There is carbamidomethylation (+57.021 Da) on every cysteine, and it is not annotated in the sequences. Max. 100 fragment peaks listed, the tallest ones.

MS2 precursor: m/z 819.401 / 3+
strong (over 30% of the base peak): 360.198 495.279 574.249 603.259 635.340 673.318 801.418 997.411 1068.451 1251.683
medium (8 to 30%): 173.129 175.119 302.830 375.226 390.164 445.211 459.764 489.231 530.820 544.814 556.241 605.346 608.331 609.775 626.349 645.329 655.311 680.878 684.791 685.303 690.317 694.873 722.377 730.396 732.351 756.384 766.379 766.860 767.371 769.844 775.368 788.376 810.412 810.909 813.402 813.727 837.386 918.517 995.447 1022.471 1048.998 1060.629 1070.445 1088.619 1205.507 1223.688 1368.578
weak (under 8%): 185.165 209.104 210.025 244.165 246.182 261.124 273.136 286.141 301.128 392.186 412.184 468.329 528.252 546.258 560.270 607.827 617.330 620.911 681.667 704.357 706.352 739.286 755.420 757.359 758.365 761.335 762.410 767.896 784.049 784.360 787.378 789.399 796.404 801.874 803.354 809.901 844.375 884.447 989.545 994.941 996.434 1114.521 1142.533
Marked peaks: 175.119 = y1, 185.165 = a2, 209.104 = internal HA, 273.136 = internal YH-CO, 286.141 = internal DAV, 301.128 = internal YH, 360.198 = y3, 459.764 = b8^2, 468.329 = b4, 495.279 = b9^2, 544.814 = b10^2, 603.259 = y10^2, 626.349 = b11^2, 684.791 = y11^2, 690.317 = y6, 694.873 = b12^2, 730.396 = b13^2, 761.335 = y13-NH3^2, 769.844 = y13^2, 810.412 = b14^2, 810.909 = b14^2 iso1, 813.402 = p-H2O^3, 813.727 = p-NH3^3, 837.386 = y7, 918.517 = b8, 989.545 = b9, 994.941 = y17^2, 995.447 = y17^2 iso1, 997.411 = y8, 1048.998 = b18^2, 1060.629 = a10, 1068.451 = y9, 1088.619 = b10, 1205.507 = y10, 1223.688 = a11, 1251.683 = b11, 1368.578 = y11
Ranked matches:
  LVVRPHTDAVYHACFSQDGQR (firm)
Theoretical neutral mass: 2455.1815 Da; Intensity explained: 50%; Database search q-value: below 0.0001; Source protein: Apoptotic protease-activating factor 1 (Apaf1, O88879); Measured neutral mass: 2455.181 Da; Order not fixed by the main ion series: L1-R4, P5-D8, S16-D18, G19-Q20

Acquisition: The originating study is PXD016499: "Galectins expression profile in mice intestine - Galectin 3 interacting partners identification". Derived from Mus musculus. Recorded for this sample: strain: C57BL/6; material: jejunum enterocytes. Proteolysis was carried out with trypsin. Fragmentation = HCD.